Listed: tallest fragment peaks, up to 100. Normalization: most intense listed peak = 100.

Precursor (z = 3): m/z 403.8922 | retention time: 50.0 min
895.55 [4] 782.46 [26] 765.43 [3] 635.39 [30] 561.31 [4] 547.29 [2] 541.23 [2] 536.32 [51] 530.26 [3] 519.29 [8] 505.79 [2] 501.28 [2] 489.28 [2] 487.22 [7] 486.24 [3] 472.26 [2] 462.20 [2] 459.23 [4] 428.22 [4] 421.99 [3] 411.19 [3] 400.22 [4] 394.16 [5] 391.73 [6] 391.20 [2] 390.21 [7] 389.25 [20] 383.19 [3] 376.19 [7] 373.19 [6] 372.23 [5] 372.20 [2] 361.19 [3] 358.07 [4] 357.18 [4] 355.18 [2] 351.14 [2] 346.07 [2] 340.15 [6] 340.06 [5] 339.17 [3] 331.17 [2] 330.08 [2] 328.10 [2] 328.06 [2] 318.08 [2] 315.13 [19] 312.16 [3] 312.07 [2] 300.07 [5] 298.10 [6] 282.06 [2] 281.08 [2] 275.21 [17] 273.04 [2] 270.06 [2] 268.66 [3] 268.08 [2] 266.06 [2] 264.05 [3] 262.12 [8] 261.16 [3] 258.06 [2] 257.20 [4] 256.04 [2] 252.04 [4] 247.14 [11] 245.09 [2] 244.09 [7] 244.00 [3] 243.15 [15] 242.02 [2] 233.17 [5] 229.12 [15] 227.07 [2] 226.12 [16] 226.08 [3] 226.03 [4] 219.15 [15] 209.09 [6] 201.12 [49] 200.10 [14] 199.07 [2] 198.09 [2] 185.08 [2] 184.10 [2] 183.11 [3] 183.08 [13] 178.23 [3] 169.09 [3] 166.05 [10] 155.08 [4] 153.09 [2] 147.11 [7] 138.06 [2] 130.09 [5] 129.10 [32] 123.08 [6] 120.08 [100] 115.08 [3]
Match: AQDLFVFNKK
Confidence: 0.99
Chemical formula: C57H88N14O15 | Calculated monoisotopic mass: 1208.6554 Da | Mass error: -0.5 ppm | Bonds covered: 8 of 9 | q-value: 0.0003 | Source protein: E1-E2 ATPase, putative (PBANKA_1361600, A0A509AQP0) | Location: 150-159 | Organism: Plasmodium berghei | Order taken from the database: A1-Q2
Fragment annotation:
120.08,imm. F
536.32,y4
201.12,internal DL-CO
129.10,y1-H2O
635.39,y5
782.46,y6
389.25,y3
315.13,b3
275.21,y2
219.15,internal FV-CO
243.15,internal NK
229.12,internal DL
200.10,b2
183.08,b2-NH3
247.14,internal FV
519.29,y4-NH3
262.12,internal FN
244.09,internal QD
390.21,internal FNK
147.11,y1
376.19,internal DLF
391.73,y6^2+
298.10,b3-NH3
130.09,y1-NH3
233.17,internal LF-CO
372.23,y3-NH3
428.22,b4
561.31,y9-NH3^2+
257.20,y2-H2O
895.55,y7
400.22,a4
357.18,internal QDL
261.16,internal LF
765.43,y6-NH3
361.19,internal VFN
411.19,b4-NH3
268.66,y4^2+
489.28,internal VFNK
505.79,y8^2+

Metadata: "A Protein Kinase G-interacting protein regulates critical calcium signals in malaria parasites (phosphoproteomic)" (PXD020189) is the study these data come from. The sample was obtained from Plasmodium berghei ANKA. The study examines how the cGMP-dependent protein kinase PKG controls calcium signals in malaria parasites through its partner protein ICM1. Phosphoproteomic analysis in Plasmodium berghei gametocytes maps a densely phosphorylated ICM1 region whose phosphorylation depends on PKG activity. The sample: strain: ANKA. The digest was prepared with trypsin. Data were collected on Orbitrap Fusion Lumos.